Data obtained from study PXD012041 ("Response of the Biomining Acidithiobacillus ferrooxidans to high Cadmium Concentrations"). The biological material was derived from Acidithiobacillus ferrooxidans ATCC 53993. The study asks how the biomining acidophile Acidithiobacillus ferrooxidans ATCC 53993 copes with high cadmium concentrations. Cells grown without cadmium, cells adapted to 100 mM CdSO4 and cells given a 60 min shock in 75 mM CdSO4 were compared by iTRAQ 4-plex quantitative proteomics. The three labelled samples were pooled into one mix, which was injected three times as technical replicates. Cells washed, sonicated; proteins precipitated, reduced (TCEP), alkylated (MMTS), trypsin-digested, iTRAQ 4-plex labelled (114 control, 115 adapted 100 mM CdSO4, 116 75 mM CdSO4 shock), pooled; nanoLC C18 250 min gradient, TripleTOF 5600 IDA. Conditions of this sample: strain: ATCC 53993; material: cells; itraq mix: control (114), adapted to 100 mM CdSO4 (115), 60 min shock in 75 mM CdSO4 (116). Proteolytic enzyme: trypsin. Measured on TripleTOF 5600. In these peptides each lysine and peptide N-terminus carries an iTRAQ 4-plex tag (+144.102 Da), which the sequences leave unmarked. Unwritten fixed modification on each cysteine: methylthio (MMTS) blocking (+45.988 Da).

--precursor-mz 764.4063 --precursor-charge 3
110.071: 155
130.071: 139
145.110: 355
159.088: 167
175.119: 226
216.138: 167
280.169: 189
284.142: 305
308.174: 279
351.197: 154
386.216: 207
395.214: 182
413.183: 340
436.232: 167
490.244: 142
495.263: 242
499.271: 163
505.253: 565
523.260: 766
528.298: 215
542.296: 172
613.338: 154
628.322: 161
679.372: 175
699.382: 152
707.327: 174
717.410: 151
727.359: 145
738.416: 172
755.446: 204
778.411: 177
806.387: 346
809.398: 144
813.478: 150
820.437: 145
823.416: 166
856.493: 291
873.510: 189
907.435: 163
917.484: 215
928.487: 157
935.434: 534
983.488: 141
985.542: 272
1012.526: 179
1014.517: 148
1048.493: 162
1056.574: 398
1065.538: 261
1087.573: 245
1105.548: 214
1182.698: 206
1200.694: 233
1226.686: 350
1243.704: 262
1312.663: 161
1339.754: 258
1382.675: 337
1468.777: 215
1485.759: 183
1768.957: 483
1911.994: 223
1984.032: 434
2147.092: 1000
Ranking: {"YAGSPWELGLAETQVTLRR": "99%"}
Modifications: only the fixed ones
Elemental formula: C100[13C]3H163N28[15N]O30
Precursor mass error: -9.6 ppm
Matched intensity: 52%
Bonds covered: 9 of 18
Organism: Acidithiobacillus ferrooxidans
Stretches of unproven order: A2-G3, P5-W6, L10-E12, T13-R18
Identified fragments: 523.260 (b_4), 505.253 (b_4-H2O), 935.434 (b_7), 1768.957 (y_15), 1984.032 (y_18), 1056.574 (y_9-NH3), 145.110 (tag ion), 1226.686 (y_11-NH3), 806.387 (b_6), 413.183 (PWE internal), 856.493 (y_7-NH3), 308.174 (b_1), 985.542 (y_8-NH3), 1243.704 (y_11), 1339.754 (y_12-NH3), 495.263 (a_4), 175.119 (y_1), 1468.777 (y_13-NH3), 528.298 (y_9-H2O^2), 1105.548 (b_9), 755.446 (y_6-NH3), 873.510 (y_7), 159.088 (imm. W), 436.232 (b_3), 907.435 (a_7), 928.487 (y_16^2), 613.338 (y_11-H2O^2)